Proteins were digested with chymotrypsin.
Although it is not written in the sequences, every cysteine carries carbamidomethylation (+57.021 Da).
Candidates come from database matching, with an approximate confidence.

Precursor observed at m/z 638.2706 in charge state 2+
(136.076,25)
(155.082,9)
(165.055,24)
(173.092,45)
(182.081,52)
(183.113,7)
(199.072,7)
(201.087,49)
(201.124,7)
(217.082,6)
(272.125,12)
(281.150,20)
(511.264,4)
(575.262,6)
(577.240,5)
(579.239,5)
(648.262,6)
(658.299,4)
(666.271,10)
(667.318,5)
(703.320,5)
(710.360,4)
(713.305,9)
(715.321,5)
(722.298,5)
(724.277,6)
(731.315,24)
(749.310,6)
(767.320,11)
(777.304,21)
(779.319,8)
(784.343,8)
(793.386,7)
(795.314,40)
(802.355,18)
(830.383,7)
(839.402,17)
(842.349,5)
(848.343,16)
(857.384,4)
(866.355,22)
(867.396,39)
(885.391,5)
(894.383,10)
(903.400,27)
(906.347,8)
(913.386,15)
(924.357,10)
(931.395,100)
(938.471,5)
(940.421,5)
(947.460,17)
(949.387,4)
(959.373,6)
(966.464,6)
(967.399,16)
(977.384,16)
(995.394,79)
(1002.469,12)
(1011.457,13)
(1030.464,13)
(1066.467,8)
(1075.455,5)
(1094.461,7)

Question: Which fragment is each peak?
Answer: y1 +Y = 182.081, y2 +V = 281.150, y7 = 857.384, y9 +AM(ox) = 1075.455, b2 +AE = 201.087, b3 +A = 272.125, b5 +M(ox)R = 575.262, b6 +M(ox) = 722.298, b7 +G = 779.319, b8 +S = 866.355, b9 +E = 995.394, b10 +V = 1094.461, y7-64 = 793.386, y8-64 = 940.421, y9-64 = 1011.457, b5-64 = 511.264, b6-64 = 658.299, b7-64 = 715.321, b8-64 = 802.355, b8-18 = 848.343, b9-64 = 931.395, b9-18 = 977.384, b10-64 = 1030.464, a2 = 173.092, a9 = 967.399, a10 = 1066.467, Y immonium = 136.076

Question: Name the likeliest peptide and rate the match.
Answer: {"AEAM(ox)RM(ox)GSEVY": "99%"}

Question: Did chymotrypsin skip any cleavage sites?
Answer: No missed cleavages.

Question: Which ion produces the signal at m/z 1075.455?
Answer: The signal at m/z 1075.455 is annotated y9: the last 9 residues (AMRMGSEVY), charge 1+.

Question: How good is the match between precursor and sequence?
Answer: The expected m/z is 638.2708, making the error -0.4 ppm.